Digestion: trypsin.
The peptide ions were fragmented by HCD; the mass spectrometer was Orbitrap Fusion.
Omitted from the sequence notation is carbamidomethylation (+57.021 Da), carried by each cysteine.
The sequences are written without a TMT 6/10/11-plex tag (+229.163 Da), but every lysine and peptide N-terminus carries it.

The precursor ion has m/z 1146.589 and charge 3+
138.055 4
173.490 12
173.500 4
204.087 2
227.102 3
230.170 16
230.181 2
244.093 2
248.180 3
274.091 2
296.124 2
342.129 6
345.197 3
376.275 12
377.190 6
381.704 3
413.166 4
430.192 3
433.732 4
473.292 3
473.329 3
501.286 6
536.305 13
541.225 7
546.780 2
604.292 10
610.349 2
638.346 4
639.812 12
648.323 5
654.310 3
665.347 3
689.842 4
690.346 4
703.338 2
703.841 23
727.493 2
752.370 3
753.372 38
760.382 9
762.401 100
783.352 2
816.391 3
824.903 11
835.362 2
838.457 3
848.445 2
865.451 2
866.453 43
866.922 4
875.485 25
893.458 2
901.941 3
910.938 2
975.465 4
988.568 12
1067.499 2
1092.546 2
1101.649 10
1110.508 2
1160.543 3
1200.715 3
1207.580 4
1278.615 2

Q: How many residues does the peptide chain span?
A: The peptide is 27 residues long.

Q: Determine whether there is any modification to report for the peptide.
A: No, nothing to report.

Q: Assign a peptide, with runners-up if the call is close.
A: DGVHDIPEDAQLETAENSSVIIIPECK
Confidence in the match: 0.99
Other contenders: none close

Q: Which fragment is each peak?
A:
y1+	376.28
y2+	536.31
y3+	665.35
y4+	762.40
y4++	381.70
y5+	875.49
y6+	988.57
y7+	1101.65
y8+	1200.72
b1+	345.20
b3+	501.29
b4+	638.35
b5+	753.37
b5++	377.19
b6+	866.45
b6++	433.73
b8+	1092.55
b8++	546.78
b9+	1207.58
b9++	604.29
b10+	1278.62
b10++	639.81
b11++	703.84
b12++	760.38
b13++	824.90
b15++	910.94
b16++	975.47
y3-NH3+	648.32
b6-H2O+	848.45
b13-NH3++	816.39
b14-NH3++	866.92
b15-H2O++	901.94
b18-NH3++	1067.50
b19-H2O++	1110.51
b20-NH3++	1160.54
a3+	473.29
a4+	610.35
a6+	838.46
int. PE	227.10
int. EN	244.09
int. PED	342.13
int. PEDA	413.17
int. PEDAQ	541.23
int. PEDAQL	654.31
intact tag	230.17

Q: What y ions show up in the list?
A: y1, y2, y3, y4, y5, y6, y7 and y8.

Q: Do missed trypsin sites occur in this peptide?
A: Count: 0.

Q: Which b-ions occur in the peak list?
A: b1, b3, b4, b5, b6, b8, b9, b10, b11, b12, b13, b15 and b16.

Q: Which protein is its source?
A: Titin (A0A480SN35), residues 10631 to 10657 (not unique: other genes encoding it, 19).